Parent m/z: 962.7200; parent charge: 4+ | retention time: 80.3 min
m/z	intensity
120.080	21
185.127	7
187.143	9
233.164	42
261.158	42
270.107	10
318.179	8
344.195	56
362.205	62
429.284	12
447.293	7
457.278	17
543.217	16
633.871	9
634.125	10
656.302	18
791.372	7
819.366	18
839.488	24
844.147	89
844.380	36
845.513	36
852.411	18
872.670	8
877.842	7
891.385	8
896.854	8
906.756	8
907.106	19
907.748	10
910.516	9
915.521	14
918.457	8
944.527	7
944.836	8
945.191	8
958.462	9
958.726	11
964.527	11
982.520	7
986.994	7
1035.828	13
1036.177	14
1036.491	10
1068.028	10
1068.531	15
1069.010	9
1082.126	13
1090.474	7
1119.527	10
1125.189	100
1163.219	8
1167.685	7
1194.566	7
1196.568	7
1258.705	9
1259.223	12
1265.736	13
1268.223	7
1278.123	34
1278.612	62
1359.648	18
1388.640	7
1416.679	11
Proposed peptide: IFTLPGDC[Carbamidomethyl]LIYPAHDYHGFTVSTVEEERTLNPR
Posterior probability: 60%
Neutral mass: 3846.851 Da
Peak assignments: y29+++ at 1125.19 | b3 at 362.21 | b3-H2O at 344.20 | b2 at 261.16 | a2 at 233.16 | y22++ at 1278.12 | F immonium at 120.08 | y22+++ at 852.41 | y23++ at 1359.65 | int PGDC[Carbamidomethyl]LI at 656.30 | b4-H2O at 457.28 | int PGDC[Carbamidomethyl]L at 543.22 | y18++ isotope at 1068.53 | y18++ at 1068.03 | int PGD at 270.11 | precursor-NH3++++ at 958.46 | y23+++ at 906.76 | y31+++ at 1196.57

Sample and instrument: Sample species: Homo sapiens. Sample conditions: extract: whole proteome; method: triplex SILAC (light/medium/heavy), basic reversed-phase fractionation, Q Exactive; silac mix: light lenalidomide 1 uM, medium lenalidomide 10 uM, heavy DMSO; fraction: 23. Proteolysis: trypsin. Spectra were acquired by HCD fragmentation.